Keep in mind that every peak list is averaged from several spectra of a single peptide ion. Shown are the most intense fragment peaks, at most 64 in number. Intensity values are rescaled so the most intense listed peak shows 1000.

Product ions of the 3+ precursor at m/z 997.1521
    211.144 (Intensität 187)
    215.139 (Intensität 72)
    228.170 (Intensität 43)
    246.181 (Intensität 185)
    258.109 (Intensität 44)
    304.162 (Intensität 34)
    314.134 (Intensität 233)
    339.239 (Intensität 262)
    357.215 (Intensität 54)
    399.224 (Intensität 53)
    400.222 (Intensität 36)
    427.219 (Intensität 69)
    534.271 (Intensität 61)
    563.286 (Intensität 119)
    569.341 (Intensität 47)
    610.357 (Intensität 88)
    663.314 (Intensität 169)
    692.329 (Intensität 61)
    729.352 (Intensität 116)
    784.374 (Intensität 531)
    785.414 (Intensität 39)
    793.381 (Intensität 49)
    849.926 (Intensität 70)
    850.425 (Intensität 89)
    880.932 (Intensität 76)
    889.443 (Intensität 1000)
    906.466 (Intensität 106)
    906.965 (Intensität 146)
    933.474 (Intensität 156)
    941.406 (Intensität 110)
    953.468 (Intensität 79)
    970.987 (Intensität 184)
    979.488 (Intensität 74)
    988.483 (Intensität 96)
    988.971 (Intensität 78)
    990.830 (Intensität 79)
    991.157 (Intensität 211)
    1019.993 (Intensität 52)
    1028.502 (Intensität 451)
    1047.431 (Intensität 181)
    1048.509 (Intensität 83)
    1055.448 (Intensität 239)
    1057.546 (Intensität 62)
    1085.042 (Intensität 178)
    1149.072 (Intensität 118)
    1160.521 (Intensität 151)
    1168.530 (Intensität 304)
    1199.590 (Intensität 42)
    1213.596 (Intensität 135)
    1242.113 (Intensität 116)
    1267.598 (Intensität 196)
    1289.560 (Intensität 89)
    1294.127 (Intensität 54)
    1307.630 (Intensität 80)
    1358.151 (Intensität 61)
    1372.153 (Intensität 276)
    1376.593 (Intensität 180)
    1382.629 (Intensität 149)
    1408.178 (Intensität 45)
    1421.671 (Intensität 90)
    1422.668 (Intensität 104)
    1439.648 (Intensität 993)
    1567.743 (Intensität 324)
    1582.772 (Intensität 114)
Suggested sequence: RAVIESENSAERDQLLEN[Deamidated]LQ[Deamidated]EGMEVK (confidence 0.95)
Mods: deamidation on N18 and deamidation on Q20; Elemental formula: C123H205N35O49S; Explained intensity: 33%; Backbone bonds with an ion: 12 of 25; Source protein: Small ribosomal subunit protein bS1 (rpsA, P0AG67); Residues: 171-196; Taxon: Escherichia coli
Explained peaks: 228.170 [y2-H2O], 246.181 [y2], 357.215 [y3-H2O], 563.286 [y5], 569.341 [b5], 692.329 [y6], 729.352 [b13^2+], 784.374 [b14-H2O^2+], 785.414 [b7], 793.381 [b14^2+], 849.926 [b15^2+], 850.425 [b15^2+ 13C], 906.466 [b16^2+], 906.965 [b16^2+ 13C], 970.987 [b17^2+], 991.157 [prec-H2O^3+], 1019.993 [b18-NH3^2+], 1028.502 [b18^2+], 1085.042 [b19^2+], 1160.521 [y10-H2O], 1408.178 [y25-H2O^2+], 1567.743 [b14-H2O]

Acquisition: The origin of the sample is Escherichia coli. The fragmentation method was HCD.